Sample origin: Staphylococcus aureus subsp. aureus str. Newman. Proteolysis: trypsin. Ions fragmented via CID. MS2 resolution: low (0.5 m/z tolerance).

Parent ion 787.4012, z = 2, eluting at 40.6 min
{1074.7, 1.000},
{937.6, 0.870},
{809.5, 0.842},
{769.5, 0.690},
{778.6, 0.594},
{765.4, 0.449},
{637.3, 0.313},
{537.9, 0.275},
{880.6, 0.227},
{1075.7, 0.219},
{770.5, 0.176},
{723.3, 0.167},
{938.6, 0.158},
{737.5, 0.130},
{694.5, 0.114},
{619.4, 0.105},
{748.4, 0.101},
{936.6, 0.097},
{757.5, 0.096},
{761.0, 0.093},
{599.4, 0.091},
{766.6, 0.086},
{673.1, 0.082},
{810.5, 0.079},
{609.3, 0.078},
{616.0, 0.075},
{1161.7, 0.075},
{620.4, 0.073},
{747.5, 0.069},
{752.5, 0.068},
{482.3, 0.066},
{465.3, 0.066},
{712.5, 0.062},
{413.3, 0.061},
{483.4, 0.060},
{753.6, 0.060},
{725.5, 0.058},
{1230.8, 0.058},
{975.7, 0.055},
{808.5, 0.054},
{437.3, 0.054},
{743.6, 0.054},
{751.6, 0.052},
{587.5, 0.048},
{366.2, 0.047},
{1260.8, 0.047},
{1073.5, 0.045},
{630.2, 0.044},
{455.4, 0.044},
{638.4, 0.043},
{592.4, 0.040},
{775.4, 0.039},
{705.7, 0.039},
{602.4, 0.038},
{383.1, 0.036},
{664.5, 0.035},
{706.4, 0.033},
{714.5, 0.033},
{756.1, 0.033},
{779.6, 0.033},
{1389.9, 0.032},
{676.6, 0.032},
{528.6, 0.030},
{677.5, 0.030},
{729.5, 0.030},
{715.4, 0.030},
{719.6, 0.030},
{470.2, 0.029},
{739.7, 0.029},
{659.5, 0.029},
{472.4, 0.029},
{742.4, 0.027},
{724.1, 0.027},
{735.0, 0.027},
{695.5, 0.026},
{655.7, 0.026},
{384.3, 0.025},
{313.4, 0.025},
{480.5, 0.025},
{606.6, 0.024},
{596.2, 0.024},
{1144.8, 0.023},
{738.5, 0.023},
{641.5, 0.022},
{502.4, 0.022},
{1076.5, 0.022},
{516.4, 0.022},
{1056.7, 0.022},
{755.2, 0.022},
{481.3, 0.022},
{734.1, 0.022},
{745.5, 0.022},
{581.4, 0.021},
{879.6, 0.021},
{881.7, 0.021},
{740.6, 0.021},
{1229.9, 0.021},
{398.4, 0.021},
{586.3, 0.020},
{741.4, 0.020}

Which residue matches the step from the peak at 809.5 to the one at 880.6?
The gap equals 71.1 and corresponds to alanine (A), which has a residue mass of 71.0.

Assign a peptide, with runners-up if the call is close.
AGTNGVHGAPLGEVER(+10), near certain

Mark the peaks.
y3: 413.3
a6: 472.4
b6-H2O: 482.3
y10++: 537.9
y5: 599.4
a7: 609.3
b7-H2O: 619.4
b7: 637.3
b7 iso1: 638.4
y13++: 673.1
b8 or y6-H2O: 694.5
y6: 712.5
y14++: 723.3
a9: 737.5
b9-H2O: 747.5
b9-NH3: 748.4
b9: 765.4
b9 iso1: 766.6
prec-H2O++: 778.6
y7: 809.5
y7 iso1: 810.5
y8: 880.6
y8 iso1: 881.7
y9: 937.6
y9 iso1: 938.6
b11: 975.7
y10-H2O: 1056.7
y10: 1074.7
y10 iso1: 1075.7
b13: 1161.7
y12: 1230.8
b14: 1260.8
b15: 1389.9

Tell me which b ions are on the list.
b7, b9, b11, b13, b14 and b15.

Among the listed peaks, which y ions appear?
y3, y5, y6, y7, y8, y9, y10, y12, y13 and y14.

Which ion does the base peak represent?
The ion at m/z 1074.7 is y10, corresponding to the last 10 residues (HGAPLGEVER), charge 1+.